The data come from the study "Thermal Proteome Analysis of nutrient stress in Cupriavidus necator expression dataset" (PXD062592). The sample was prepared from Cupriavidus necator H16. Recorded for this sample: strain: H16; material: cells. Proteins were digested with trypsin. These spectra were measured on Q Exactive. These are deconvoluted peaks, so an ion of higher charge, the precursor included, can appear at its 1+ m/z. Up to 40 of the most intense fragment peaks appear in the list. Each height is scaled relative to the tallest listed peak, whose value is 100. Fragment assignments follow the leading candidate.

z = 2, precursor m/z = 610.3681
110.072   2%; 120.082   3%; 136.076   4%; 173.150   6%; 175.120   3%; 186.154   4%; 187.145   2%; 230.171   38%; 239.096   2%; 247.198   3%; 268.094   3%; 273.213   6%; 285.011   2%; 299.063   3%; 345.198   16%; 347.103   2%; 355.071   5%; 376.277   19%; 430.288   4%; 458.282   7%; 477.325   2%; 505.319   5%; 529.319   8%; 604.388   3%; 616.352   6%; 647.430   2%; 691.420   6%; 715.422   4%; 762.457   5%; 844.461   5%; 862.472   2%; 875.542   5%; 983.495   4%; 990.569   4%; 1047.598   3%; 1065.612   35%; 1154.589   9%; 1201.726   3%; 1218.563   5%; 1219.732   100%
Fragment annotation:
mz,ion
376.277,y(1)
505.319,y(2)
604.388,y(3)
691.420,y(4)
762.457,y(5)
875.542,y(6)
345.198,b(1)
458.282,b(2)
529.319,b(3)
616.352,b(4)
715.422,b(5)
844.461,b(6)
430.288,a(2)
1219.732,precursor
230.171,whole tag
Interpretation: [TMT6plex]-DLASVEK[TMT6plex]
Conf.: confident, 99%
Competing matches: none in contention
PTMs: a TMT 6/10/11-plex tag on the N-terminus and a TMT 6/10/11-plex tag on K7; Theoretical neutral mass: 1218.7225 Da; Precursor mass error: -0.7 ppm; Intensity explained: 65%; Bond coverage: 6 of 6; Source protein: Acetylornithine aminotransferase (argD, Q0K7C1); Taxon: Cupriavidus necator; Observed mass: 1218.722 Da; Residues the ladder does not order: none